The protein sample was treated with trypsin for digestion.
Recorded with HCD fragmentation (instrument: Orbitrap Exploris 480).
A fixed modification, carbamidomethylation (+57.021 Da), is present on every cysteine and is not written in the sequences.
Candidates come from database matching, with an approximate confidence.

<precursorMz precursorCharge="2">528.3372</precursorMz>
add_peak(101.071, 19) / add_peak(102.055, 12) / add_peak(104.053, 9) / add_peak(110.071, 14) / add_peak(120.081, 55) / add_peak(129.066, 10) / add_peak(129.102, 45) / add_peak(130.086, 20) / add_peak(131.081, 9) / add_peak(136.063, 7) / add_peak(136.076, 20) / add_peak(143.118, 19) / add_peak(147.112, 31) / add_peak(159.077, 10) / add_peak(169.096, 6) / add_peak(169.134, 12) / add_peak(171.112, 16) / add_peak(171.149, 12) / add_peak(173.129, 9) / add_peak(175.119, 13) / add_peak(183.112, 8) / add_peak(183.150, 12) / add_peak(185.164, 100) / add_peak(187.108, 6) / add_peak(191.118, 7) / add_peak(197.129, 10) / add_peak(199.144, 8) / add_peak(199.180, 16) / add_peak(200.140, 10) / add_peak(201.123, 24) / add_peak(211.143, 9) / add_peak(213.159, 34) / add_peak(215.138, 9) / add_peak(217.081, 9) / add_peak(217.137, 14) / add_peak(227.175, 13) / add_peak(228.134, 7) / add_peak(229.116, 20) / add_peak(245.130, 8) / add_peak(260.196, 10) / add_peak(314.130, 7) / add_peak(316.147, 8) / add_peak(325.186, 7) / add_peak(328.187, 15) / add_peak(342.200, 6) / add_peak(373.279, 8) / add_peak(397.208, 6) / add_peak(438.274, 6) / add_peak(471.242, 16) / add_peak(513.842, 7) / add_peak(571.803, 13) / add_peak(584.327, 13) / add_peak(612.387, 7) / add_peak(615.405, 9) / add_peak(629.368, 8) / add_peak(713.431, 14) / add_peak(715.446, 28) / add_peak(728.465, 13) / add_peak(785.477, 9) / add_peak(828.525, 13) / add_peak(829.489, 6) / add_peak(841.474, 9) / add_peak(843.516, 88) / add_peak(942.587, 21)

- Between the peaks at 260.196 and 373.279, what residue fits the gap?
  The difference is 113.083, which corresponds to leucine or isoleucine (L/I), residue mass 113.084.

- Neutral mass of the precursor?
  Mass (neutral) 1054.660 Da, computed as (m/z − 1.00728) × 2.

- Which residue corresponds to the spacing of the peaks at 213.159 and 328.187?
  Taking the difference yields 115.028, in agreement with aspartate (D), residue mass 115.027.

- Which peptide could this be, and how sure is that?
  IVDIIELLK
Estimated probability: 99%

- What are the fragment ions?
  a2 185.164 | y7 843.516 | y1-18 129.102 | b2 213.159 | y1 147.112 | y8 942.587 | y1-17 130.086 | int. DIIE 471.242 | b3 328.187 | imm(E) 102.055 | y2 260.196 | y5 615.405 | y3 373.279 | int. DII 342.200

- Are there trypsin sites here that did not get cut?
  None were missed.